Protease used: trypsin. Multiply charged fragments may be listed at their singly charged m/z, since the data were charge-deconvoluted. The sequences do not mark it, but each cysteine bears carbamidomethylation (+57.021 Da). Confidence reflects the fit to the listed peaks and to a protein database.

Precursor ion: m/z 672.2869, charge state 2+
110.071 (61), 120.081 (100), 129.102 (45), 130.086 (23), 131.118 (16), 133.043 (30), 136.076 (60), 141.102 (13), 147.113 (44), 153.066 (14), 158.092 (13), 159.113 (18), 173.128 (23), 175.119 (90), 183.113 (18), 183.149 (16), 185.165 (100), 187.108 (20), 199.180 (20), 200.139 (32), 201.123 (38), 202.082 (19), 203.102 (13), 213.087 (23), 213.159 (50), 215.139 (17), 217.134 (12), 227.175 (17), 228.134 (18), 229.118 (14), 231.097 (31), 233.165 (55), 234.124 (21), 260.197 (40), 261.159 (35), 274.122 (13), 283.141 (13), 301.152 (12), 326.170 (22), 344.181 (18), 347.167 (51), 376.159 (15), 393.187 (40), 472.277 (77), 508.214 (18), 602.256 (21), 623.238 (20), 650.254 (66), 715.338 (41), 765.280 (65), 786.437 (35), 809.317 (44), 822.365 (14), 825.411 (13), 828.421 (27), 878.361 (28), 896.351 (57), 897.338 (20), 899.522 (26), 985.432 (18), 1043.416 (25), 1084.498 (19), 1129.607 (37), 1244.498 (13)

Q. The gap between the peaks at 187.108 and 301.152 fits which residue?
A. Measured gap 114.044 versus residue mass 114.043: a match to asparagine (N).

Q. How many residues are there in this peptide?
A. 10 residues long.

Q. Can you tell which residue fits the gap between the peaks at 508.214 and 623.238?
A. That is a gap of 115.024, so it matches aspartate (D) (residue mass 115.027).

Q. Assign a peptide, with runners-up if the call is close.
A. VSNFSWDDW[Dioxidation]R
Confidence in the match: 90%
Close rivals: none

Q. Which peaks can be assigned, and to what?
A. Imm-F 120.081 | y1-NH3 158.092 | a2 159.113 | y1 175.119 | b2 187.108 | b3-H2O 283.141 | b3 301.152 | y2-NH3 376.159 | y2 393.187 | y3 508.214 | y4 623.238 | y5 809.317 | y6 896.351 | y7 1043.416 | y9 1244.498

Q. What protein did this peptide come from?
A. Uncharacterized protein LOC118277469 isoform X1 (LOC118277469, A0A9R0EX24, Spodoptera frugiperda), residues 8829 to 8838; the same sequence is also encoded elsewhere (other genes: 2).

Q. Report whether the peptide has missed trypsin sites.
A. No, none.